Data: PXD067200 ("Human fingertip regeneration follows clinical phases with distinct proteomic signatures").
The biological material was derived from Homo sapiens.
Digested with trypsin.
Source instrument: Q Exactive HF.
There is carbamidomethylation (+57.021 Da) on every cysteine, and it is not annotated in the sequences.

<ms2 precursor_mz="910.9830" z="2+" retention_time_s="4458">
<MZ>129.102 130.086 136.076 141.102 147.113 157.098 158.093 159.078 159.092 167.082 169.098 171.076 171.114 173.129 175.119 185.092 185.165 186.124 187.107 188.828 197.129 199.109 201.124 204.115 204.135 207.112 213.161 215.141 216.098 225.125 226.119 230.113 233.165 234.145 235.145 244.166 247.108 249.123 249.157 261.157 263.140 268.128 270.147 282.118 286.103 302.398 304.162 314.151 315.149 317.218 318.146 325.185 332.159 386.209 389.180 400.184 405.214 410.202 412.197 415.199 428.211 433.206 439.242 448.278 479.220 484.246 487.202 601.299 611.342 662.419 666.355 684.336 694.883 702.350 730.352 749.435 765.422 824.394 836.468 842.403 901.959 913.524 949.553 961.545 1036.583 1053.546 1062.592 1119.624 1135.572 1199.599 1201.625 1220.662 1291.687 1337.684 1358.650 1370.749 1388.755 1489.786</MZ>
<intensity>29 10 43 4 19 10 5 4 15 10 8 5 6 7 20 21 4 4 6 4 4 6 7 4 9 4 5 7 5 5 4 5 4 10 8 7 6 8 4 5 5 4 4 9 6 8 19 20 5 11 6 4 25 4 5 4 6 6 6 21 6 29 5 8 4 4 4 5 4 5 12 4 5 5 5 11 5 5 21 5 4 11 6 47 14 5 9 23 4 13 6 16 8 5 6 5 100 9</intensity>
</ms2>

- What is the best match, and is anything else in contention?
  {"PSFTPATGTPVVGGLTYR": "99%"}

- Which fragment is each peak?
  136.076 = immonium Y, 141.102 = internal PA-CO, 157.098 = a2, 158.093 = y1-NH3, 167.082 = b2-H2O, 169.098 = internal PA, 171.114 = internal GL, 175.119 = y1, 185.092 = b2, 197.129 = internal PV, 199.109 = internal TP, 215.141 = internal LT, 230.113 = internal ATG, 249.123 = internal FT, 270.147 = internal TPA, 304.162 = a3, 314.151 = b3-H2O, 332.159 = b3, 405.214 = a4, 415.199 = b4-H2O, 428.211 = internal PATGT, 433.206 = b4, 601.299 = b6, 666.355 = y6, 684.336 = b7-H2O, 694.883 = y14^2, 702.350 = b7, 765.422 = y7, 842.403 = b9-H2O, 901.959 = prec-H2O^2, 961.545 = y9, 1062.592 = y10, 1119.624 = y11, 1220.662 = y12, 1291.687 = y13, 1370.749 = y14-H2O, 1388.755 = y14, 1489.786 = y15

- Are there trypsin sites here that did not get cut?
  None.

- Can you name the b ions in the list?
  b2, b3, b4, b6 and b7.

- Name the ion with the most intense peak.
  Peak at m/z 1388.755, assigned y14: the last 14 residues (PATGTPVVGGLTYR), charge 1+.

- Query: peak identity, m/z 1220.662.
  You are looking at y12 at m/z 1220.662, which corresponds to the last 12 residues (TGTPVVGGLTYR), charge 1+.